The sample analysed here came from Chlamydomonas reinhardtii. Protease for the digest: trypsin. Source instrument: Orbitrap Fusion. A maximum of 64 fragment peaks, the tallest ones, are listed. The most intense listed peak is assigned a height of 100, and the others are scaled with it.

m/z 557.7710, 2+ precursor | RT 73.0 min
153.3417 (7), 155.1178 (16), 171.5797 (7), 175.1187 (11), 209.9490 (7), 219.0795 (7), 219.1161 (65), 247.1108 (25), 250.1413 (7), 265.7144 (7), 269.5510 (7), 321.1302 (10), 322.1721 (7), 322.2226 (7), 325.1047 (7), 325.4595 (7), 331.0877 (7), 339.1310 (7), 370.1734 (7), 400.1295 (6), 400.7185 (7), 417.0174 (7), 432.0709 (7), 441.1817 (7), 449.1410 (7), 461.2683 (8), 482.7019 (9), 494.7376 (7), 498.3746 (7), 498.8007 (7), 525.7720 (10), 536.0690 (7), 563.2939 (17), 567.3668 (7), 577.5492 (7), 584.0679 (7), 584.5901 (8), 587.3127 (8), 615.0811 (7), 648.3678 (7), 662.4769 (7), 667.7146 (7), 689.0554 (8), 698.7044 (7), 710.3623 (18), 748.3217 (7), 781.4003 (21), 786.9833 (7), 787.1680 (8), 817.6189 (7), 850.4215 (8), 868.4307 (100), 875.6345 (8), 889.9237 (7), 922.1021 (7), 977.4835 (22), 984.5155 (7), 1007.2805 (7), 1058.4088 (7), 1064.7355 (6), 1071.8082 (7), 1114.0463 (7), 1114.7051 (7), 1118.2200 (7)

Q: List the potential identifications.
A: M[Oxidation]VSAFTTWR
How sure: confident, 99%

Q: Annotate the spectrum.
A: {"868.4307": "y7", "219.1161": "a2", "247.1108": "b2", "781.4003": "y6", "710.3623": "y5", "563.2939": "y4", "175.1187": "y1", "525.7720": "prec-CH4SO^2+", "850.4215": "y7-H2O"}

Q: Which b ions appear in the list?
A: b2.

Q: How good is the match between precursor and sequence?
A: Theoretical m/z = 557.7711, thus error = -0.2 ppm.